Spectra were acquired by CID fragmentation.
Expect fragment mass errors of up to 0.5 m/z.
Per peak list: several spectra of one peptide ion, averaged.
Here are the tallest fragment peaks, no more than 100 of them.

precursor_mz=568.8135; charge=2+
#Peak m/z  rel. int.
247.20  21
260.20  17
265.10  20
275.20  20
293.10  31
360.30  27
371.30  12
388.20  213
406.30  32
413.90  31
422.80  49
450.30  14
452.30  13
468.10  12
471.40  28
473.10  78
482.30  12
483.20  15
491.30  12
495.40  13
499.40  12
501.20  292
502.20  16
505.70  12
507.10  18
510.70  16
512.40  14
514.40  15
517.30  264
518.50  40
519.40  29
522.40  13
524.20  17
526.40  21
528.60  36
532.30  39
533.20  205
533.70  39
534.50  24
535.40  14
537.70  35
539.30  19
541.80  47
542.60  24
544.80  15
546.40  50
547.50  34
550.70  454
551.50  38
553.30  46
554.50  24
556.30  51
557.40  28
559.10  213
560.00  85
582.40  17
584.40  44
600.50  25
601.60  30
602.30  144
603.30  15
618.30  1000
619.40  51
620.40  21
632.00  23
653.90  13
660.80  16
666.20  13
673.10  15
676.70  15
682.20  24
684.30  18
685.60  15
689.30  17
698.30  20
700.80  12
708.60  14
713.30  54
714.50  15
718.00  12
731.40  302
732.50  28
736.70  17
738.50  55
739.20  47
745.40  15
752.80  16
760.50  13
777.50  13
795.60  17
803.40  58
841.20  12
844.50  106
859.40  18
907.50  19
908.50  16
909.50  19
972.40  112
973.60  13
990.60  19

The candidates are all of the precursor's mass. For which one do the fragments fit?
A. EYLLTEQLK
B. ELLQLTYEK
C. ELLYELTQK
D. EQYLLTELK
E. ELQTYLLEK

The answer is A. Matched b and y ions per candidate: 12 for A, 2 for B, 4 for C, 4 for D and 3 for E.

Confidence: confident
Ion assignments: b2 = 293.10; y3 or b3-H2O = 388.20; b3 = 406.30; y7++ = 422.80; b4-H2O = 501.20; b4-H2O M+1 = 502.20; y4 = 517.30; b5-H2O = 602.30; b5-H2O M+1 = 603.30; y5 = 618.30; y5 M+1 = 619.40; y6-H2O = 713.30; y6 = 731.40; y6 M+1 = 732.50; y7 = 844.50; b8-H2O = 972.40; b8-H2O M+1 = 973.60